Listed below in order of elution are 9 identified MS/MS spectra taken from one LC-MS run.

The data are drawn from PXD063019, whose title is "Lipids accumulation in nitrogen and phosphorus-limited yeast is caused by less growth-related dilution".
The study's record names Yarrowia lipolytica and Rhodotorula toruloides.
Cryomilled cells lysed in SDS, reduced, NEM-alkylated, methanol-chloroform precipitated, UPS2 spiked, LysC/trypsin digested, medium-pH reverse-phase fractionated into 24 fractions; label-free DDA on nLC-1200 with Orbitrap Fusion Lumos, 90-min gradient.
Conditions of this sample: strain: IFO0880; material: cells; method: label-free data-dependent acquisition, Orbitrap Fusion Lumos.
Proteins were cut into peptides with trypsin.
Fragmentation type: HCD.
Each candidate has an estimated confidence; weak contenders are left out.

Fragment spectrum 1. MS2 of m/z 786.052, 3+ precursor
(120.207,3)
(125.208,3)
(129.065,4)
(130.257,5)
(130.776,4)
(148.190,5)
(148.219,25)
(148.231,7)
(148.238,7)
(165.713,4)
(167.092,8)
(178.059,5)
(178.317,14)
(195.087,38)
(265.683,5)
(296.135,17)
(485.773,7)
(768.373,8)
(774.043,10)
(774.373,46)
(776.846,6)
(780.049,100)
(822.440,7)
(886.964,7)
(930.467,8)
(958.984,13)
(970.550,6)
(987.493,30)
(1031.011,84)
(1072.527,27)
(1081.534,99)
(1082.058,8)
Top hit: GHTSGGSETSAVVTDSSVARPPTR (prob. 0.90)
Modified residues: none | Cleavages seen: 8 of 23 | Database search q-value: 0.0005
Identified fragments:
(120.207,3) [unknown]
(125.208,3) [unknown]
(129.065,4) [unknown]
(130.257,5) [unknown]
(130.776,4) [unknown]
(148.190,5) [unknown]
(148.219,25) [unknown]
(148.231,7) [unknown]
(148.238,7) [unknown]
(165.713,4) [unknown]
(167.092,8) [a2]
(178.059,5) [unknown]
(178.317,14) [unknown]
(195.087,38) [b2]
(265.683,5) [unknown]
(296.135,17) [b3]
(485.773,7) [y9++]
(768.373,8) [unknown]
(774.043,10) [unknown]
(774.373,46) [unknown]
(776.846,6) [unknown]
(780.049,100) [precursor-H2O+++]
(822.440,7) [y16++]
(886.964,7) [y17++]
(930.467,8) [y18++]
(958.984,13) [y19++]
(970.550,6) [y9]
(987.493,30) [y20++]
(1031.011,84) [y21++]
(1072.527,27) [y22-H2O++]
(1081.534,99) [y22++]
(1082.058,8) [unknown]

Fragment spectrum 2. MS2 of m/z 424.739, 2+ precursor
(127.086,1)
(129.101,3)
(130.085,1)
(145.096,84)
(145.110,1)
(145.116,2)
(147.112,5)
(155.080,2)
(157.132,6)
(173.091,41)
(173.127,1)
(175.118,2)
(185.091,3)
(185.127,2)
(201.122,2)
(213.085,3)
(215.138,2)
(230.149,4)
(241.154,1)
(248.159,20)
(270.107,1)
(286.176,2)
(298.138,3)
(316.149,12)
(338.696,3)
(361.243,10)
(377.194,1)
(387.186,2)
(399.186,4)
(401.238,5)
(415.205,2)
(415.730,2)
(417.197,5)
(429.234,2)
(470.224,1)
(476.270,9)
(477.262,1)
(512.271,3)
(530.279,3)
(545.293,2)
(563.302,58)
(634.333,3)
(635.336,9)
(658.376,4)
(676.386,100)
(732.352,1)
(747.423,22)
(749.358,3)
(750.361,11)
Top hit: TAISDITK (prob. 0.99)
Modified residues: none | Cleavages seen: 7 of 7 | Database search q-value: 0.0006
Identified fragments:
(127.086,1) [unknown]
(129.101,3) [y1-H2O]
(130.085,1) [y1-NH3]
(145.096,84) [a2]
(145.110,1) [unknown]
(145.116,2) [unknown]
(147.112,5) [y1]
(155.080,2) [b2-H2O]
(157.132,6) [internal-AI-CO]
(173.091,41) [b2]
(173.127,1) [internal-IS-CO]
(175.118,2) [unknown]
(185.091,3) [unknown]
(185.127,2) [internal-AI]
(201.122,2) [internal-IS]
(213.085,3) [unknown]
(215.138,2) [internal-IT]
(230.149,4) [y2-H2O]
(241.154,1) [unknown]
(248.159,20) [y2]
(270.107,1) [unknown]
(286.176,2) [b3]
(298.138,3) [internal-ISD-H2O]
(316.149,12) [internal-ISD]
(338.696,3) [y6++]
(361.243,10) [y3]
(377.194,1) [unknown]
(387.186,2) [internal-AISD]
(399.186,4) [unknown]
(401.238,5) [unknown]
(415.205,2) [unknown]
(415.730,2) [precursor-H2O++]
(417.197,5) [internal-SDIT]
(429.234,2) [internal-ISDI]
(470.224,1) [b5-H2O]
(476.270,9) [y4]
(477.262,1) [unknown]
(512.271,3) [unknown]
(530.279,3) [unknown]
(545.293,2) [y5-H2O]
(563.302,58) [y5]
(634.333,3) [unknown]
(635.336,9) [unknown]
(658.376,4) [y6-H2O]
(676.386,100) [y6]
(732.352,1) [unknown]
(747.423,22) [y7]
(749.358,3) [unknown]
(750.361,11) [unknown]

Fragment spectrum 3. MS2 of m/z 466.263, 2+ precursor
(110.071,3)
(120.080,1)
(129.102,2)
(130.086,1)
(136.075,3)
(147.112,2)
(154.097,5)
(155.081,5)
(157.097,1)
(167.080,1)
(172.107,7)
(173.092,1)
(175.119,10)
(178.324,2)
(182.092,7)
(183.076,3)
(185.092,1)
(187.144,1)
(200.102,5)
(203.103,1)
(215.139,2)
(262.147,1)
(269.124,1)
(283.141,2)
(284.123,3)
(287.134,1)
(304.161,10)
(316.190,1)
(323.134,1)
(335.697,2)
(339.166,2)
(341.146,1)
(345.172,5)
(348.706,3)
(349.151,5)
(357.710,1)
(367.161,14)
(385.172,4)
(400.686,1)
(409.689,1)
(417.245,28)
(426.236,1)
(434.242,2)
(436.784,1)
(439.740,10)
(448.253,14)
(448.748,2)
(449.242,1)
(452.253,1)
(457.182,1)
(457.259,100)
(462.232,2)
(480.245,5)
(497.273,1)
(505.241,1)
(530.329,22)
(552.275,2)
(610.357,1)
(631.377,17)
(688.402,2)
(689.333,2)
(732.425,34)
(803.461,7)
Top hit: QATTLLER (prob. 0.99)
Modified residues: none | Cleavages seen: 7 of 7 | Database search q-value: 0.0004
Identified fragments:
(110.071,3) [unknown]
(120.080,1) [unknown]
(129.102,2) [unknown]
(130.086,1) [unknown]
(136.075,3) [unknown]
(147.112,2) [unknown]
(154.097,5) [unknown]
(155.081,5) [internal-AT-H2O]
(157.097,1) [unknown]
(167.080,1) [unknown]
(172.107,7) [a2]
(173.092,1) [internal-AT]
(175.119,10) [y1]
(178.324,2) [unknown]
(182.092,7) [b2-H2O]
(183.076,3) [b2-NH3]
(185.092,1) [internal-TT-H2O]
(187.144,1) [internal-TL-CO]
(200.102,5) [b2]
(203.103,1) [internal-TT]
(215.139,2) [internal-TL]
(262.147,1) [unknown]
(269.124,1) [unknown]
(283.141,2) [b3-H2O]
(284.123,3) [b3-NH3]
(287.134,1) [y2-NH3]
(304.161,10) [y2]
(316.190,1) [y5++]
(323.134,1) [unknown]
(335.697,2) [unknown]
(339.166,2) [unknown]
(341.146,1) [unknown]
(345.172,5) [unknown]
(348.706,3) [unknown]
(349.151,5) [unknown]
(357.710,1) [y6-H2O++]
(367.161,14) [unknown]
(385.172,4) [b4-NH3]
(400.686,1) [unknown]
(409.689,1) [unknown]
(417.245,28) [y3]
(426.236,1) [unknown]
(434.242,2) [unknown]
(436.784,1) [unknown]
(439.740,10) [unknown]
(448.253,14) [unknown]
(448.748,2) [unknown]
(449.242,1) [unknown]
(452.253,1) [unknown]
(457.182,1) [unknown]
(457.259,100) [precursor-H2O++]
(462.232,2) [unknown]
(480.245,5) [unknown]
(497.273,1) [b5-H2O]
(505.241,1) [unknown]
(530.329,22) [y4]
(552.275,2) [unknown]
(610.357,1) [b6-H2O]
(631.377,17) [y5]
(688.402,2) [unknown]
(689.333,2) [unknown]
(732.425,34) [y6]
(803.461,7) [y7]

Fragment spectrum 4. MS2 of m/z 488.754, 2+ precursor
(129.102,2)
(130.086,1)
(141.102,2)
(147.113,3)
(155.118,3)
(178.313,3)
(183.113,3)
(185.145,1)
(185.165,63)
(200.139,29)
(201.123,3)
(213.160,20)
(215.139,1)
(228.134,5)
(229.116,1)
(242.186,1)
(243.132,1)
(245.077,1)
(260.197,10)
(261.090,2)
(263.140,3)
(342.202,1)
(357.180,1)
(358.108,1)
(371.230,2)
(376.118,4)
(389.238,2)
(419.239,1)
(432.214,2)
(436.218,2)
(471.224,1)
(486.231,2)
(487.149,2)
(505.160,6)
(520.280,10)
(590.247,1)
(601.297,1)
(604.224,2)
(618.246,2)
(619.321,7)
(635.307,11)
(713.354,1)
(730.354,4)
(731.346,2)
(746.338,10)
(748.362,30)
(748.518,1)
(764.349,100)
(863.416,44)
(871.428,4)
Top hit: IVEDMELK (prob. 0.99)
Modified residues: none | Cleavages seen: 7 of 7 | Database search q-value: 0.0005
Identified fragments:
(129.102,2) [y1-H2O]
(130.086,1) [y1-NH3]
(141.102,2) [unknown]
(147.113,3) [y1]
(155.118,3) [unknown]
(178.313,3) [unknown]
(183.113,3) [unknown]
(185.145,1) [unknown]
(185.165,63) [a2]
(200.139,29) [unknown]
(201.123,3) [internal-VE-CO]
(213.160,20) [b2]
(215.139,1) [internal-EL-CO]
(228.134,5) [unknown]
(229.116,1) [internal-VE]
(242.186,1) [y2-H2O]
(243.132,1) [internal-EL]
(245.077,1) [internal-ED]
(260.197,10) [y2]
(261.090,2) [internal-ME]
(263.140,3) [unknown]
(342.202,1) [b3]
(357.180,1) [unknown]
(358.108,1) [internal-EDM-H2O]
(371.230,2) [y3-H2O]
(376.118,4) [internal-EDM]
(389.238,2) [y3]
(419.239,1) [unknown]
(432.214,2) [y7++]
(436.218,2) [unknown]
(471.224,1) [unknown]
(486.231,2) [unknown]
(487.149,2) [unknown]
(505.160,6) [internal-EDME]
(520.280,10) [y4]
(590.247,1) [unknown]
(601.297,1) [unknown]
(604.224,2) [unknown]
(618.246,2) [unknown]
(619.321,7) [unknown]
(635.307,11) [y5]
(713.354,1) [unknown]
(730.354,4) [unknown]
(731.346,2) [unknown]
(746.338,10) [y6-H2O]
(748.362,30) [unknown]
(748.518,1) [unknown]
(764.349,100) [y6]
(863.416,44) [y7]
(871.428,4) [unknown]

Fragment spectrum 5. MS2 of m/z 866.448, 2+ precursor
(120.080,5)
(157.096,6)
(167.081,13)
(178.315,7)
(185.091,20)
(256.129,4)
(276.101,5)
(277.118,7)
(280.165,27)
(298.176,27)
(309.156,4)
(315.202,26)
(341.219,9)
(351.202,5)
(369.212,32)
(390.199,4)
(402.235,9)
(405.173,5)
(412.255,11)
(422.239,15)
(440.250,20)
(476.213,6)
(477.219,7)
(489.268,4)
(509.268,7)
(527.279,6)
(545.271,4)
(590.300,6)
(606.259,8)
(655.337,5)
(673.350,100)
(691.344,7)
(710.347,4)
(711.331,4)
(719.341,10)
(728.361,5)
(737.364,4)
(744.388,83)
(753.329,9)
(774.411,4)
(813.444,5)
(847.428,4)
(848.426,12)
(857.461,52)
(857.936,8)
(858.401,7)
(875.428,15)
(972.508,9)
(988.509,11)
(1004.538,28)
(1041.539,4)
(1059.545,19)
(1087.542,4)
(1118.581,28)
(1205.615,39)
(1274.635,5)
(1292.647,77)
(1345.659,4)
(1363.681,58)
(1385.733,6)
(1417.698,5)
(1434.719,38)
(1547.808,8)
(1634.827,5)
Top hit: PSLAASSNFIAPSSSPAK (prob. 0.99)
Modified residues: none | Cleavages seen: 14 of 17 | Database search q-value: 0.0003
Identified fragments:
(120.080,5) [F immonium]
(157.096,6) [a2]
(167.081,13) [b2-H2O]
(178.315,7) [unknown]
(185.091,20) [b2]
(256.129,4) [internal-APS]
(276.101,5) [unknown]
(277.118,7) [unknown]
(280.165,27) [b3-H2O]
(298.176,27) [b3]
(309.156,4) [unknown]
(315.202,26) [y3]
(341.219,9) [a4]
(351.202,5) [b4-H2O]
(369.212,32) [b4]
(390.199,4) [unknown]
(402.235,9) [y4]
(405.173,5) [unknown]
(412.255,11) [a5]
(422.239,15) [b5-H2O]
(440.250,20) [b5]
(476.213,6) [unknown]
(477.219,7) [unknown]
(489.268,4) [y5]
(509.268,7) [b6-H2O]
(527.279,6) [b6]
(545.271,4) [unknown]
(590.300,6) [unknown]
(606.259,8) [unknown]
(655.337,5) [y7-H2O]
(673.350,100) [y7]
(691.344,7) [unknown]
(710.347,4) [b8-H2O]
(711.331,4) [b8-NH3]
(719.341,10) [unknown]
(728.361,5) [b8]
(737.364,4) [unknown]
(744.388,83) [y8]
(753.329,9) [unknown]
(774.411,4) [y16++]
(813.444,5) [unknown]
(847.428,4) [a9]
(848.426,12) [unknown]
(857.461,52) [unknown]
(857.936,8) [precursor-NH3++]
(858.401,7) [b9-NH3]
(875.428,15) [b9]
(972.508,9) [unknown]
(988.509,11) [b10]
(1004.538,28) [y10]
(1041.539,4) [b11-H2O]
(1059.545,19) [b11]
(1087.542,4) [unknown]
(1118.581,28) [y11]
(1205.615,39) [y12]
(1274.635,5) [y13-H2O]
(1292.647,77) [y13]
(1345.659,4) [unknown]
(1363.681,58) [y14]
(1385.733,6) [unknown]
(1417.698,5) [b15]
(1434.719,38) [y15]
(1547.808,8) [y16]
(1634.827,5) [y17]

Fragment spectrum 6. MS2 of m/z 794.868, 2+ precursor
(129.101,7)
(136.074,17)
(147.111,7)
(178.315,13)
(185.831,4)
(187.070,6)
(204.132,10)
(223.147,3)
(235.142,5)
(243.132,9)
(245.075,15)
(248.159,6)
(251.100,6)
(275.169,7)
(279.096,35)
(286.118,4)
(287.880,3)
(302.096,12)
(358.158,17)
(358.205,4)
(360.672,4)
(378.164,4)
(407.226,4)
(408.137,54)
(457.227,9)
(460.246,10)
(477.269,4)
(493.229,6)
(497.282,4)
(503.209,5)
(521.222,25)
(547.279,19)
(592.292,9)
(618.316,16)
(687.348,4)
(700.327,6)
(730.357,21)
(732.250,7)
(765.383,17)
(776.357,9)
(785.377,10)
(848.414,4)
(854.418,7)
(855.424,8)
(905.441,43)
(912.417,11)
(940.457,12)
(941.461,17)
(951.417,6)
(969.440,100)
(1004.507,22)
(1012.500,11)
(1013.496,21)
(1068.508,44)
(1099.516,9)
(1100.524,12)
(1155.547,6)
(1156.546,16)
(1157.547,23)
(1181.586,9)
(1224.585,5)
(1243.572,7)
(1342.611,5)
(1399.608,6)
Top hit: YDELVGM[+15.9949]FASGGAAGK (prob. 0.99)
Modified residues: oxidation on M7 | Cleavages seen: 12 of 15 | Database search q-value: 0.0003
Identified fragments:
(129.101,7) [y1-H2O]
(136.074,17) [Y immonium]
(147.111,7) [y1]
(178.315,13) [unknown]
(185.831,4) [unknown]
(187.070,6) [unknown]
(204.132,10) [y2]
(223.147,3) [unknown]
(235.142,5) [unknown]
(243.132,9) [internal-EL]
(245.075,15) [internal-DE]
(248.159,6) [unknown]
(251.100,6) [a2]
(275.169,7) [y3]
(279.096,35) [b2]
(286.118,4) [unknown]
(287.880,3) [unknown]
(302.096,12) [unknown]
(358.158,17) [internal-DEL]
(358.205,4) [unknown]
(360.672,4) [unknown]
(378.164,4) [unknown]
(407.226,4) [unknown]
(408.137,54) [b3]
(457.227,9) [internal-DELV]
(460.246,10) [y6]
(477.269,4) [unknown]
(493.229,6) [a4]
(497.282,4) [unknown]
(503.209,5) [b4-H2O]
(521.222,25) [b4]
(547.279,19) [y7]
(592.292,9) [unknown]
(618.316,16) [y8]
(687.348,4) [unknown]
(700.327,6) [unknown]
(730.357,21) [unknown]
(732.250,7) [unknown]
(765.383,17) [y9]
(776.357,9) [unknown]
(785.377,10) [unknown]
(848.414,4) [y10-CH4SO]
(854.418,7) [unknown]
(855.424,8) [unknown]
(905.441,43) [y11-CH4SO]
(912.417,11) [y10]
(940.457,12) [unknown]
(941.461,17) [unknown]
(951.417,6) [unknown]
(969.440,100) [y11]
(1004.507,22) [y12-CH4SO]
(1012.500,11) [unknown]
(1013.496,21) [unknown]
(1068.508,44) [y12]
(1099.516,9) [unknown]
(1100.524,12) [unknown]
(1155.547,6) [unknown]
(1156.546,16) [unknown]
(1157.547,23) [unknown]
(1181.586,9) [y13]
(1224.585,5) [unknown]
(1243.572,7) [unknown]
(1342.611,5) [unknown]
(1399.608,6) [unknown]
Probably mixed in: ADDEGSASTEFDITK (2+, m/z 793.35): b2 = 187.070, y2 = 248.159, b3 = 302.096, y8 = 940.457, y11 = 1155.547, y13 = 1399.608

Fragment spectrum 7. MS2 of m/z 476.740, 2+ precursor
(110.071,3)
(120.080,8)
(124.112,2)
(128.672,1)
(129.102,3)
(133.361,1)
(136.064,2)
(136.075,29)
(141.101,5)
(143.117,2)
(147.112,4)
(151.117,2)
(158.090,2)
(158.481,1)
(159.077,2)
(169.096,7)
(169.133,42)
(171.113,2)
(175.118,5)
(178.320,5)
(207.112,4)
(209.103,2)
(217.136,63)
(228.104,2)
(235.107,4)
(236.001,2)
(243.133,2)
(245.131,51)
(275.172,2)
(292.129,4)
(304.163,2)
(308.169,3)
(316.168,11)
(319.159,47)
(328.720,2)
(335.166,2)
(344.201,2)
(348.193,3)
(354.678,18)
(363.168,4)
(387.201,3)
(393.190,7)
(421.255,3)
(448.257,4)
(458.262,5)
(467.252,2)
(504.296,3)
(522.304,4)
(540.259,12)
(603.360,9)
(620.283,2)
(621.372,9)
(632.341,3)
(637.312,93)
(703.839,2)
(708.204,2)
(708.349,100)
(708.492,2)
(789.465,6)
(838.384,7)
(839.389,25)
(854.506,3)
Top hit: LMAPFSMR (prob. 0.99)
Modified residues: none | Cleavages seen: 6 of 7 | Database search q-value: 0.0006
Identified fragments:
(110.071,3) [unknown]
(120.080,8) [F immonium]
(124.112,2) [unknown]
(128.672,1) [unknown]
(129.102,3) [unknown]
(133.361,1) [unknown]
(136.064,2) [unknown]
(136.075,29) [unknown]
(141.101,5) [internal-AP-CO]
(143.117,2) [unknown]
(147.112,4) [unknown]
(151.117,2) [unknown]
(158.090,2) [y1-NH3]
(158.481,1) [unknown]
(159.077,2) [unknown]
(169.096,7) [internal-AP]
(169.133,42) [unknown]
(171.113,2) [unknown]
(175.118,5) [y1]
(178.320,5) [unknown]
(207.112,4) [internal-FS-CO]
(209.103,2) [unknown]
(217.136,63) [a2]
(228.104,2) [unknown]
(235.107,4) [internal-FS]
(236.001,2) [unknown]
(243.133,2) [unknown]
(245.131,51) [b2]
(275.172,2) [unknown]
(292.129,4) [unknown]
(304.163,2) [unknown]
(308.169,3) [unknown]
(316.168,11) [b3]
(319.159,47) [y5++]
(328.720,2) [unknown]
(335.166,2) [unknown]
(344.201,2) [unknown]
(348.193,3) [unknown]
(354.678,18) [y6++]
(363.168,4) [unknown]
(387.201,3) [unknown]
(393.190,7) [y3]
(421.255,3) [unknown]
(448.257,4) [unknown]
(458.262,5) [unknown]
(467.252,2) [unknown]
(504.296,3) [unknown]
(522.304,4) [unknown]
(540.259,12) [y4]
(603.360,9) [unknown]
(620.283,2) [y5-NH3]
(621.372,9) [unknown]
(632.341,3) [unknown]
(637.312,93) [y5]
(703.839,2) [unknown]
(708.204,2) [unknown]
(708.349,100) [y6]
(708.492,2) [unknown]
(789.465,6) [unknown]
(838.384,7) [unknown]
(839.389,25) [y7]
(854.506,3) [unknown]

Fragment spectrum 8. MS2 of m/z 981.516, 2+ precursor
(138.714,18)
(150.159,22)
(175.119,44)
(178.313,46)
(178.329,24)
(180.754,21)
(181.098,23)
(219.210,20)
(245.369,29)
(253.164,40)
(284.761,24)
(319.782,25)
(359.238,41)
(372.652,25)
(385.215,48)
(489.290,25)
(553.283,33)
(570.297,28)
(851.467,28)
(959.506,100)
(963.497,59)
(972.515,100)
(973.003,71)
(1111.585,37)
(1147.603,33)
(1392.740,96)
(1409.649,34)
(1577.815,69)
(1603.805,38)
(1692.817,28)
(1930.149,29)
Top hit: LRDGQPTTLEYVTELAR (prob. 0.90)
Modified residues: none | Cleavages seen: 6 of 16 | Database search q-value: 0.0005
Identified fragments:
(138.714,18) [unknown]
(150.159,22) [unknown]
(175.119,44) [y1]
(178.313,46) [unknown]
(178.329,24) [unknown]
(180.754,21) [unknown]
(181.098,23) [unknown]
(219.210,20) [unknown]
(245.369,29) [unknown]
(253.164,40) [b2-NH3]
(284.761,24) [unknown]
(319.782,25) [unknown]
(359.238,41) [y3]
(372.652,25) [unknown]
(385.215,48) [b3]
(489.290,25) [unknown]
(553.283,33) [b5-NH3]
(570.297,28) [b5]
(851.467,28) [y7]
(959.506,100) [unknown]
(963.497,59) [y8-NH3]
(972.515,100) [precursor-H2O++]
(973.003,71) [precursor-NH3++]
(1111.585,37) [b10]
(1147.603,33) [unknown]
(1392.740,96) [y12]
(1409.649,34) [unknown]
(1577.815,69) [y14]
(1603.805,38) [b14]
(1692.817,28) [y15]
(1930.149,29) [unknown]

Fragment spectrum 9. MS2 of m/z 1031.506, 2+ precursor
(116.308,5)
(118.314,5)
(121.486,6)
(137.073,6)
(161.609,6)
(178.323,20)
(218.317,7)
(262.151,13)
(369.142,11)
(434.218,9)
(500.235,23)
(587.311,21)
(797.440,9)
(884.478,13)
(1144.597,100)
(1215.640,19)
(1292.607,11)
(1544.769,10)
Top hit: [+42.0106]-SSTSLGNGTAPYSPLPLDSR (prob. 0.90)
Modified residues: acetylation on the N-terminus | Cleavages seen: 7 of 19 | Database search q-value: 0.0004
Identified fragments:
(116.308,5) [unknown]
(118.314,5) [unknown]
(121.486,6) [unknown]
(137.073,6) [unknown]
(161.609,6) [unknown]
(178.323,20) [unknown]
(218.317,7) [unknown]
(262.151,13) [y2]
(369.142,11) [unknown]
(434.218,9) [unknown]
(500.235,23) [b5-H2O]
(587.311,21) [y5]
(797.440,9) [y7]
(884.478,13) [y8]
(1144.597,100) [y10]
(1215.640,19) [y11]
(1292.607,11) [unknown]
(1544.769,10) [y15]